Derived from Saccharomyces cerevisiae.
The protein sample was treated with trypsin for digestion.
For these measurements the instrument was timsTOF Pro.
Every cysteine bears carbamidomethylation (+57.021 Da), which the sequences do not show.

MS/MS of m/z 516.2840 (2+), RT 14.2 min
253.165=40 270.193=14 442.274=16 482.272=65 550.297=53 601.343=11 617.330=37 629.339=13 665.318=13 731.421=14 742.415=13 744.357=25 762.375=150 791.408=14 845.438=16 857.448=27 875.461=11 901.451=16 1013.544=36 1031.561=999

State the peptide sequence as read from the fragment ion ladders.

The uncharged mass of the precursor at m/z 516.2840 (2+) is 1030.553 Da.

y series, C-terminal residue first, counted from water plus a proton (19.018):
y ion 550.297: +531.279 = residues not identified by this step
y ion 665.318: +115.021 = D
y ion 762.375: +97.057 = P
Beyond the last y ion, up to the whole peptide (MH+): 269.19 = a gap that may be L/I + R (this step gives no order)

The b series is read from the N-terminus and starts from a proton (1.007):
b2 270.193: +269.186 = a gap that may be L/I + R (this step gives no order)
b4 482.272: +212.079 = a gap that may be D + P (this step gives no order)
b5 629.339: +147.067 = F
b6 742.415: +113.076 = L/I
b7 857.448: +115.033 = D
Going from the last b ion to the whole peptide (MH+ minus water): 156.10 = R

From these steps alone: [gap 269.186]PDFLDR. L is written for L/I.

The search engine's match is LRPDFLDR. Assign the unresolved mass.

269.186: LR, 269.185 by calculation
Calculated mass 1030.556 Da; observed 1030.553 Da.

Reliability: 0.99
Assignments: {"b2-NH3": 253.17, "b2": 270.19, "b4": 482.27, "y4": 550.30, "a5": 601.34, "b5": 629.34, "y5": 665.32, "b6": 742.42, "y6-H2O": 744.36, "y6": 762.38, "b7": 857.45, "y7-NH3": 901.45, "prec": 1031.56}